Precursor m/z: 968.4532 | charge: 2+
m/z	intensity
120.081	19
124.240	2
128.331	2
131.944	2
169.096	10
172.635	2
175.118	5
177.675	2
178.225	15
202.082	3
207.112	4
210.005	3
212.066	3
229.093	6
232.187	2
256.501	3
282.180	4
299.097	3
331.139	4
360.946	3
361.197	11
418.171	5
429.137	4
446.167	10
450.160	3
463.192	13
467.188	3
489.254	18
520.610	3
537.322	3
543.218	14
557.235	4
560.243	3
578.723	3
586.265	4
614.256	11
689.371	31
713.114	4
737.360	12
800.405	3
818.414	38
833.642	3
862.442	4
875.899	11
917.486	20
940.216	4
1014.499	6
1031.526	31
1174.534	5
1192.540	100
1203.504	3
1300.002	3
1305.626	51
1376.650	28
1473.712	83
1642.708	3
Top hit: FSNNPALC(+57.02)N(+0.98)VESIQWR (strong, 95%)
Theoretical neutral mass: 1934.8945 Da
Mass error: -1.4 ppm
Explained intensity: 79%
Backbone bonds with an ion: 10 of 15
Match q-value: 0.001
Source protein: Epidermal growth factor receptor (EGFR, P00533)
Position in protein: 150-165
Taxon: Homo sapiens
Precursor neutral mass: 1934.892 Da
Labelled peaks:
mz,ion
120.081,imm(F)
169.096,int(PA)
175.118,y1
202.082,int(SN)
207.112,a2
229.093,int(NN)
282.180,int(PAL)
331.139,b3-H2O
361.197,y2
446.167,b4-NH3
463.192,b4
489.254,y3
543.218,b5-NH3
557.235,int(PALC(+57.02)N(+0.98))
560.243,b5
614.256,b6-NH3
689.371,y5
737.360,y12^2+
800.405,y6-H2O
818.414,y6
917.486,y7
1014.499,y8-H2O
1174.534,y9-H2O
1192.540,y9
1305.626,y10
1376.650,y11
1473.712,y12

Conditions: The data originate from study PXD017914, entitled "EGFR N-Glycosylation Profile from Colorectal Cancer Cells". The biological material was derived from Homo sapiens. EGFR immunoprecipitation, SDS-PAGE, excision of ~170 kDa band, reduction/alkylation, in-gel trypsin digestion; C18 nano-LC on Orbitrap Fusion Lumos, DDA top-10 HCD with HexNAc oxonium ion (m/z 204.087) product-ion-triggered HCD/CID scans. Digestion protease: trypsin. Precursors were fragmented using HCD.